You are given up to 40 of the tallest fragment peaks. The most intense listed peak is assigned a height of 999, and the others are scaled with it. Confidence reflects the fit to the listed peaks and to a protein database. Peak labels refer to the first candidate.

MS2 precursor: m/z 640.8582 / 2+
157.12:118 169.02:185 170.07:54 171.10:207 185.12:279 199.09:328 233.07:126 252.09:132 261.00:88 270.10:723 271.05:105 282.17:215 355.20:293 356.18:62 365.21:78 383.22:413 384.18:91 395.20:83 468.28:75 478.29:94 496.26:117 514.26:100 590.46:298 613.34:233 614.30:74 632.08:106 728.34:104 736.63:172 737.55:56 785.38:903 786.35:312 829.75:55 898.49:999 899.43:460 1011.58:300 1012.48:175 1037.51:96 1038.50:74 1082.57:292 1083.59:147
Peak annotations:
y1 +R[Label:13C(6)15N(4)]: 185.12
y4 +LTD: 514.26
y5 +V: 613.34
y6 +D: 728.34
y7 +G: 785.38
y8 +L: 898.49
y9 +I: 1011.58
y10 +A: 1082.57
y11^2 +P: 590.46
b2 +TP: 199.09
b3 +A: 270.10
b4 +I: 383.22
b5 +L: 496.26
y2-H2O: 282.17
b3-H2O: 252.09
b4-H2O: 365.21
b5-H2O: 478.29
a2: 171.10
a4: 355.20
a5: 468.28
prec-H2O^2: 632.08
y5 13C: 614.30
y7 13C: 786.35
y8 13C: 899.43
y9 13C: 1012.48
y10 13C: 1083.59
Candidate sequences:
* TPAILGDVLTDR[Label:13C(6)15N(4)] | 99%
Formula: C49[13C]6H95N11[15N]4O19; Calculated monoisotopic mass: 1279.7011 Da; Explained intensity: 84%; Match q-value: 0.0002; Source protein: Transaminated amino acid decarboxylase (ARO10, Q06408); Precursor neutral mass: 1279.702 Da

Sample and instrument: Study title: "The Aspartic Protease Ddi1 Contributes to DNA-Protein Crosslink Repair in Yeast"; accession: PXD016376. This one is from Saccharomyces cerevisiae. Chromatin pellets in 8 M urea, reduced/alkylated, Benzonase plus LysC then trypsin digestion, C18 desalting; 50 cm C18 nano-LC (nLC1000) on Orbitrap Fusion, HCD/EThcD fragmentation, ion-trap MS/MS, SILAC quantification. Sample conditions: material: chromatin fraction. Proteins were subjected to digestion with trypsin. Instrument: Orbitrap Fusion, HCD. Expect fragment mass errors of up to 0.5 m/z.